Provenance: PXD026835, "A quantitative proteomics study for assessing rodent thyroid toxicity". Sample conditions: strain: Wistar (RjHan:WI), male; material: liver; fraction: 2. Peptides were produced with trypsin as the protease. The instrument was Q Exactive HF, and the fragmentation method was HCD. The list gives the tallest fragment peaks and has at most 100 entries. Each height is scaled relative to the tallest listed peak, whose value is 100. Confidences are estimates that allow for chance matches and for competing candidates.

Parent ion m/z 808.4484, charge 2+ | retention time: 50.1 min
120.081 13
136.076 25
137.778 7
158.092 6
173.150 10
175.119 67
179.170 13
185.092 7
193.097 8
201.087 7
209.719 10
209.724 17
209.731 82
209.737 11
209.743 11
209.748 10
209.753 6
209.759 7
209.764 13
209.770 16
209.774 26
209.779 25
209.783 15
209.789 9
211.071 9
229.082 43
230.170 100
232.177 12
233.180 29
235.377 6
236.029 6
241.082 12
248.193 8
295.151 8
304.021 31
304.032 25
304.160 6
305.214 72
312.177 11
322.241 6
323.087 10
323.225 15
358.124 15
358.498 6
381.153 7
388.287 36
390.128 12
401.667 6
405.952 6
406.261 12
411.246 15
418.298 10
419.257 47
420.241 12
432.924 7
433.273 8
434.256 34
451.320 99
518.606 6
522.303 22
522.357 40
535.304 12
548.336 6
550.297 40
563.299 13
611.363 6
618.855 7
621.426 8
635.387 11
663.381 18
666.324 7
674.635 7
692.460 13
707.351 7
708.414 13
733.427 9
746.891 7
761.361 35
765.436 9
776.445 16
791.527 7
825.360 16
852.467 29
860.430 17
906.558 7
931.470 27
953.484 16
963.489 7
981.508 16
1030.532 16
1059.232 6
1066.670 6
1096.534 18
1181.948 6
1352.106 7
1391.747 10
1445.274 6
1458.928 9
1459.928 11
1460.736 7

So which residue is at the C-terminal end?
K (lysine).

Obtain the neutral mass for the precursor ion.
M = (m/z − 1.00728) × 2 = 1614.882 Da.

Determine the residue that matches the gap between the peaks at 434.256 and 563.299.
Between the peaks lies a gap of 129.043, matching glutamate (E), for which the residue mass is 129.043.

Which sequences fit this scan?
1. [+304.2071]-EEM[+15.9949]DVAVAK[+304.2071] - 0.99

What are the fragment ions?
ion	m/z
tag ion	305.214
a1	406.261
b1	434.256
y1	451.320
y2	522.357
a2	535.304
b2	563.299
y3	621.426
y4	692.460
b4-CH4SO	761.361
precursor-CH4SO++	776.445
y5	791.527
b4	825.360
b5-CH4SO	860.430
y6	906.558
b6-CH4SO	931.470
b7-CH4SO	1030.532

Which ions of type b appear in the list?
b1, b2 and b4.